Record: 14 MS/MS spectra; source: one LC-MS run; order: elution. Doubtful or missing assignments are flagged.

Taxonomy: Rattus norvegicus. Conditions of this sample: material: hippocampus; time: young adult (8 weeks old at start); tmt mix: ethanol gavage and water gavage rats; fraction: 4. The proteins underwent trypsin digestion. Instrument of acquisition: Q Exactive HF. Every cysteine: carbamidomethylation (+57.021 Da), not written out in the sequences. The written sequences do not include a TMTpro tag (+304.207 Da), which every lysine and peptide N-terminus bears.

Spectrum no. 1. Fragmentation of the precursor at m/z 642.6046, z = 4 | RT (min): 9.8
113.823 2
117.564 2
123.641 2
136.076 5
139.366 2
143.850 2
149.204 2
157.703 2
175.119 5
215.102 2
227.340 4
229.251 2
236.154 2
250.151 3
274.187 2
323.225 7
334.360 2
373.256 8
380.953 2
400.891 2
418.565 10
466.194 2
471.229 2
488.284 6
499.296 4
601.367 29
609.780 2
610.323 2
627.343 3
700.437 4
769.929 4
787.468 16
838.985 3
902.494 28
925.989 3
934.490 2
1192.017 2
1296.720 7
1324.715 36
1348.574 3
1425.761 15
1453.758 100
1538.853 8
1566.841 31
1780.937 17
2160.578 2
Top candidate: unidentified

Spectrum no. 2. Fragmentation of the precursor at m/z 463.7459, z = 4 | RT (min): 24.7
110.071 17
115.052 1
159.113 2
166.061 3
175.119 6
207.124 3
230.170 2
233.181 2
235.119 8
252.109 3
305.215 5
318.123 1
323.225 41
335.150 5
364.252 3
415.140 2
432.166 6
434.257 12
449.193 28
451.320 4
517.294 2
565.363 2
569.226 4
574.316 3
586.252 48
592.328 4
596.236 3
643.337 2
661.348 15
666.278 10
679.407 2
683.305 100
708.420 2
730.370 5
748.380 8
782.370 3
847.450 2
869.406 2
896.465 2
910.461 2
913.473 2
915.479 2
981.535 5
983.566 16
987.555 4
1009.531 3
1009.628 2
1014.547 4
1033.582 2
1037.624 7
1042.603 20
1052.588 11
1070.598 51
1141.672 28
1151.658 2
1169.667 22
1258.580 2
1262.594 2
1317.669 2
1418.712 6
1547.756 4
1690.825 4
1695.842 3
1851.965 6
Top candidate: unidentified

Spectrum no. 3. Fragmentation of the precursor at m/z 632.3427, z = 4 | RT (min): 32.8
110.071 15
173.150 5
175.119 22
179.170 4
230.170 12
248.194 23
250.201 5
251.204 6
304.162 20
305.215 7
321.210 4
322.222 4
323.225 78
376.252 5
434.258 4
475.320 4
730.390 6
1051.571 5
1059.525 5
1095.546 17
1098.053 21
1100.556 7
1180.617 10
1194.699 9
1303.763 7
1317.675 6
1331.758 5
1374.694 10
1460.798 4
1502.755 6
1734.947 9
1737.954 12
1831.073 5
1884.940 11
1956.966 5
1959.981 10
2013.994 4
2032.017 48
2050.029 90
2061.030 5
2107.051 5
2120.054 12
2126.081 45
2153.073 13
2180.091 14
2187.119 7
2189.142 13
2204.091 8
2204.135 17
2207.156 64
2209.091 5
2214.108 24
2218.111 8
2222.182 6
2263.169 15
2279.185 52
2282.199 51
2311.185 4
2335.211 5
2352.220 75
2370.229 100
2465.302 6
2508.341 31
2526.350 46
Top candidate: no reliable match

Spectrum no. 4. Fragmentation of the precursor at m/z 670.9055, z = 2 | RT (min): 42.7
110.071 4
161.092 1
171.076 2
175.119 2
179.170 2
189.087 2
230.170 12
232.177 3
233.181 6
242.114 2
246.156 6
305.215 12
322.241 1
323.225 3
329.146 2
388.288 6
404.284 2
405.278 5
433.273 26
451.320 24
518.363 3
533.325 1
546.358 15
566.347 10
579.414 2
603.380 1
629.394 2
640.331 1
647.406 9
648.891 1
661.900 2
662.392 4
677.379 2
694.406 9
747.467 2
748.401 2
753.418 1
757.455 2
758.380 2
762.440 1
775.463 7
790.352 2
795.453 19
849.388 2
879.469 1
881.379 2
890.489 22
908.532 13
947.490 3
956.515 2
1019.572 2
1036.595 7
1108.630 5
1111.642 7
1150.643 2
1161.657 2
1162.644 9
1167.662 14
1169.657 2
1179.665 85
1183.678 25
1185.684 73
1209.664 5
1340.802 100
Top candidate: not identified

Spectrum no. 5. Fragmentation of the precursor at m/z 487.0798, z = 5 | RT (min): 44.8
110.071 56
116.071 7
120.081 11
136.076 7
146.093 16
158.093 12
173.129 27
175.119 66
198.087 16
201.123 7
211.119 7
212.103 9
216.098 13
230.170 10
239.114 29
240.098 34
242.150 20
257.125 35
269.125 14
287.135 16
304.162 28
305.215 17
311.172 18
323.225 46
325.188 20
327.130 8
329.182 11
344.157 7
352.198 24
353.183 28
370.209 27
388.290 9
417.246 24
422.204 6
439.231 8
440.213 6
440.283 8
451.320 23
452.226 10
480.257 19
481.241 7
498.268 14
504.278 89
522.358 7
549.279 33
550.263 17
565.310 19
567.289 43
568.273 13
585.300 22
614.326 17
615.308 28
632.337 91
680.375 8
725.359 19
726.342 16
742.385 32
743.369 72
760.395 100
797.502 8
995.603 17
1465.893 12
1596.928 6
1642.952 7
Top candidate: unidentified

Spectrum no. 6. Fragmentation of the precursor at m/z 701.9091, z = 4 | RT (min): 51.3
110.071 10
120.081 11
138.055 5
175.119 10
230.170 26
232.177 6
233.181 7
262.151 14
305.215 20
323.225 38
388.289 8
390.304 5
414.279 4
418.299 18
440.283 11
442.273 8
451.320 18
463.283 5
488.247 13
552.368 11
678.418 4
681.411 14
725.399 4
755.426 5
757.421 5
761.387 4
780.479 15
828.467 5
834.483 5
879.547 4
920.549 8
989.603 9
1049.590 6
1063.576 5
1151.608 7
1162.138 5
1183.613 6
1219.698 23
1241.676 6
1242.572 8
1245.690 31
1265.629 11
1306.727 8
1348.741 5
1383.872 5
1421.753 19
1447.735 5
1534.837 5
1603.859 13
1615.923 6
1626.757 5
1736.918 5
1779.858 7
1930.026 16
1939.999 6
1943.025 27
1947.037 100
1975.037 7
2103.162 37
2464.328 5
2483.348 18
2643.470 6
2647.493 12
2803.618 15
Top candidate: unknown

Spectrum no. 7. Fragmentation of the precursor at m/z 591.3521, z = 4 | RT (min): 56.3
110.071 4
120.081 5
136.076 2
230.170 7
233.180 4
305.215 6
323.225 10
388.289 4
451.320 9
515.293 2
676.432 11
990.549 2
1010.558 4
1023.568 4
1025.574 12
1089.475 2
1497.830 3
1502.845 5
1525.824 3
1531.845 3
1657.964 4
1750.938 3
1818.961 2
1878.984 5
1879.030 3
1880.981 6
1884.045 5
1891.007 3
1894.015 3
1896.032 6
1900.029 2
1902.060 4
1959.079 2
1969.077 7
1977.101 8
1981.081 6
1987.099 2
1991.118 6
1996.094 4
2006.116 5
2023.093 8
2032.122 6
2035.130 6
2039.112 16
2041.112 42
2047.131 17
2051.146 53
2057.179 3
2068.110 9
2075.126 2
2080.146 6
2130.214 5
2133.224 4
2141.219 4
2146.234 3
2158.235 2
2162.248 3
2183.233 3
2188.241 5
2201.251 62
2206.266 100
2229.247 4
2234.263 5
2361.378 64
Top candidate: no confident match

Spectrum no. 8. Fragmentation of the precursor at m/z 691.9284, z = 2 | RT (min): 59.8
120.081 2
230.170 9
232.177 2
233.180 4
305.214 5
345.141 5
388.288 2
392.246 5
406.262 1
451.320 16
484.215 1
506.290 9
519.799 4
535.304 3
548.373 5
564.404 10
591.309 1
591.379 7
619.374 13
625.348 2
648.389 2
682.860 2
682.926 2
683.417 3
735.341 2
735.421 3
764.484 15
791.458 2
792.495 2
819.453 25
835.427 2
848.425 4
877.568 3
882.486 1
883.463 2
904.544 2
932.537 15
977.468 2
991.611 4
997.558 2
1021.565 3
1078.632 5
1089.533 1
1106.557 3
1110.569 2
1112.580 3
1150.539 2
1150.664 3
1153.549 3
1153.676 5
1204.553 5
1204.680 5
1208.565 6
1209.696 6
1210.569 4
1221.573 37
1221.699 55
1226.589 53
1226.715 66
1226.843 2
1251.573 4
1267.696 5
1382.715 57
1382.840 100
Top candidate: SNIAEIK
Posterior probability: 45%
Runners-up: SNIAELK 10%
Assignments (top candidate): 819.453 = b5 | 451.320 = y1 | 764.484 = y4 | 932.537 = b6 | 619.374 = b3 | 564.404 = y2 | 506.290 = b2 | 591.379 = a3 | 305.214 = intact tag | 392.246 = b1 | 991.611 = y6 | 877.568 = y5 | 683.417 = prec-NH3^2 | 682.926 = prec-H2O^2 | 904.544 = a6 | 791.458 = a5
Further peaks fit a co-eluting peptide: GDNPFPK (2+, m/z 691.90): 548.373 = y2 | 591.309 = b3 | 792.495 = y4 | 835.427 = b5 | 1021.565 = y6

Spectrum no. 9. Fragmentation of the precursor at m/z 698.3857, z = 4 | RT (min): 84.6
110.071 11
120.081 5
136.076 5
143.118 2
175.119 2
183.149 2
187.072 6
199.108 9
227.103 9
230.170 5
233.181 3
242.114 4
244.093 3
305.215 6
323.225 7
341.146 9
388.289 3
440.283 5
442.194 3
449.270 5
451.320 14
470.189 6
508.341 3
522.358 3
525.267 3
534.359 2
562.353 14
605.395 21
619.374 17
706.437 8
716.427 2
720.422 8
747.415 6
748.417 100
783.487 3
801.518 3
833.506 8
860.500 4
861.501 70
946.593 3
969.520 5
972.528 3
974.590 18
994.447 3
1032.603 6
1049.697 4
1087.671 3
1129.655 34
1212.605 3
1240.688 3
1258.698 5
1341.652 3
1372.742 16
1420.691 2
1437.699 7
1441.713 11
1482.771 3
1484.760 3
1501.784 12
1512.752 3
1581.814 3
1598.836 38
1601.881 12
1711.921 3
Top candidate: no reliable match

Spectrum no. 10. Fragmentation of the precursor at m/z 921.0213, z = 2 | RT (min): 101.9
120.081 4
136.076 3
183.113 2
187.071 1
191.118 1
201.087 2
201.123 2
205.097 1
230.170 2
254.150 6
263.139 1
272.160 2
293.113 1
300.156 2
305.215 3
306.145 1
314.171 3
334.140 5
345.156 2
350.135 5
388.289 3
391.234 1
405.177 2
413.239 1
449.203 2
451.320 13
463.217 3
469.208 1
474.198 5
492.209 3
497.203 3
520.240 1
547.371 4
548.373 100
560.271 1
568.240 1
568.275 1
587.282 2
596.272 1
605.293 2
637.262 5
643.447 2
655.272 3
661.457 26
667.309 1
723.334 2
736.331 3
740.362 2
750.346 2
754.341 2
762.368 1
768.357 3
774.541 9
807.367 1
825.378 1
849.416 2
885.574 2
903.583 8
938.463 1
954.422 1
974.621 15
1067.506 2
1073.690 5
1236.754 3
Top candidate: unassigned

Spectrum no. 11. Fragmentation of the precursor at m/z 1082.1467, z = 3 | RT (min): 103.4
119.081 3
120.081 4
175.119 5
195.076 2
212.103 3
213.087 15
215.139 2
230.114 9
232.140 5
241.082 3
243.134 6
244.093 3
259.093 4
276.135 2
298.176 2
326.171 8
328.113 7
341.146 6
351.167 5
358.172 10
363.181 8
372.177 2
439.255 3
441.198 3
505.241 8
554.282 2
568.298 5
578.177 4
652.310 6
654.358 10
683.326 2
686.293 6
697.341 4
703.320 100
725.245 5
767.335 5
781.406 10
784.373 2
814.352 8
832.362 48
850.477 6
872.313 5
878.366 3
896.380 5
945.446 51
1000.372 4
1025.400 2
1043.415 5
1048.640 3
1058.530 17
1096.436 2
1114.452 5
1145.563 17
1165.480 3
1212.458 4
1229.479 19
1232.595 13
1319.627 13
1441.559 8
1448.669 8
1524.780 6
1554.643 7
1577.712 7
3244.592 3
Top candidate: no confident match

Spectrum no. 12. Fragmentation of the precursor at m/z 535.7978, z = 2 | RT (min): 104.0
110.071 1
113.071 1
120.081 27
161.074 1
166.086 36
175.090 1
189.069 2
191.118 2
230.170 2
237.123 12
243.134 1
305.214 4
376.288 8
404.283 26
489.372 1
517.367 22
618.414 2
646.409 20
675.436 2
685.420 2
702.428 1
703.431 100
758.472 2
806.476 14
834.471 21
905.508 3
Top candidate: unidentified

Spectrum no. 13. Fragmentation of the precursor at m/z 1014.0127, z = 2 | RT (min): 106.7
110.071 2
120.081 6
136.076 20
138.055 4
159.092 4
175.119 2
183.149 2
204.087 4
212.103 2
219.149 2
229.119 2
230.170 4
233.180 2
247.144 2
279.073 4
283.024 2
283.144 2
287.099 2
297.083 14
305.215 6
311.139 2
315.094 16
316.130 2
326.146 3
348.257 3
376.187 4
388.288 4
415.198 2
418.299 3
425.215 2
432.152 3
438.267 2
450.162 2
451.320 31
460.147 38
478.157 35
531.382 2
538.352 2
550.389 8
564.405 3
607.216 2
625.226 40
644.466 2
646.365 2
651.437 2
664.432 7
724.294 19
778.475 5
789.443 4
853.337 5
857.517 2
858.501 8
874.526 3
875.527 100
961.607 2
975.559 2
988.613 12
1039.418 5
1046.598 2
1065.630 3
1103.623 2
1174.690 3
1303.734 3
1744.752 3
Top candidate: unassigned

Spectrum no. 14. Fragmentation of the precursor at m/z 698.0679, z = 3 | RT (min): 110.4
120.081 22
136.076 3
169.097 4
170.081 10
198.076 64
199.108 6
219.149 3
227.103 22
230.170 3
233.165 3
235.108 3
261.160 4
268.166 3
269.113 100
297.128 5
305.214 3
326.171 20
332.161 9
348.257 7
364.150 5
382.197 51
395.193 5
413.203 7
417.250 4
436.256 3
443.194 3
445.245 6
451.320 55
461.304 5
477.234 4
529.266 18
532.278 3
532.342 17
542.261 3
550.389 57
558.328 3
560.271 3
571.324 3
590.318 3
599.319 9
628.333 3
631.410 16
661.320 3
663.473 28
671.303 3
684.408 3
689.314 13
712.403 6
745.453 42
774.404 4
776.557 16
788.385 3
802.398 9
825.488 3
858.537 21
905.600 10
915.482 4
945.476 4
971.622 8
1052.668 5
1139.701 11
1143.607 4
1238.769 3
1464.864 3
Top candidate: unidentified